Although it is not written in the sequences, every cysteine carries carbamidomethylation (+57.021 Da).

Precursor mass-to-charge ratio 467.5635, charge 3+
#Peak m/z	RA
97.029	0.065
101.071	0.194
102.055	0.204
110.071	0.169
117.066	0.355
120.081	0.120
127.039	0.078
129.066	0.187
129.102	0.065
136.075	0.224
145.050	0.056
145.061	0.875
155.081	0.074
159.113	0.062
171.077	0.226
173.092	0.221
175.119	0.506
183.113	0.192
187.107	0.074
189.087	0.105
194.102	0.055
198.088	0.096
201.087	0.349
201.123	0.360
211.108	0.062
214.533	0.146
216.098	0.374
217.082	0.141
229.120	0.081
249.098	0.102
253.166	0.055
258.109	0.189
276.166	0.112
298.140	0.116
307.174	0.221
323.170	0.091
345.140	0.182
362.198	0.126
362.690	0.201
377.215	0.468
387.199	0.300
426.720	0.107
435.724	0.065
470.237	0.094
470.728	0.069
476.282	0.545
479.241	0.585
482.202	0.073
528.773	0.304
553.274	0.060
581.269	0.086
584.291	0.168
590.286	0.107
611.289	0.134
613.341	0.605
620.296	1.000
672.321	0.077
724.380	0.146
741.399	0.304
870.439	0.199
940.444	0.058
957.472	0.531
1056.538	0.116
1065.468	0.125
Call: SGAEVSEQHVTTR
P(correct): 99%
Molecular formula: C56H93N19O23
Calculated monoisotopic mass: 1399.6692 Da
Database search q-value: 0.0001
Neutral mass: 1399.669 Da
Fragment matches: 620.296 = y11-NH3^2+, 145.061 = b2, 613.341 = y5, 479.241 = y8^2+, 476.282 = y4, 957.472 = y8, 175.119 = y1, 377.215 = y3, 216.098 = b3, 201.123 = internal VT, 117.066 = a2, 201.087 = internal AE, 528.773 = y9^2+, 741.399 = y6, 307.174 = y5^2+, 173.092 = internal AE-CO, 102.055 = imm E, 362.690 = y6-NH3^2+, 870.439 = y7, 101.071 = imm Q, 183.113 = internal VT-H2O, 258.109 = internal EQ, 129.066 = internal GA, 345.140 = b4, 110.071 = imm H, 584.291 = y10-H2O^2+, 724.380 = y6-NH3, 217.082 = internal SE, 362.198 = y6-H2O^2+, 1056.538 = y9, 276.166 = y2, 426.720 = y7-H2O^2+, 189.087 = internal SE-CO, 198.088 = b3-H2O, 470.237 = y8-H2O^2+, 229.120 = internal EV, 187.107 = internal VS, 482.202 = internal SEQH, 470.728 = y8-NH3^2+, 435.724 = y7^2+, 211.108 = internal EV-H2O, 159.113 = internal VS-CO, 940.444 = y8-NH3

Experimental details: The study's record names Bos taurus and Mus musculus. Sample conditions: material: retina serial section; section number: 3. Digestion was done with trypsin. Peptides were fragmented with HCD and the spectra were recorded on Q Exactive HF.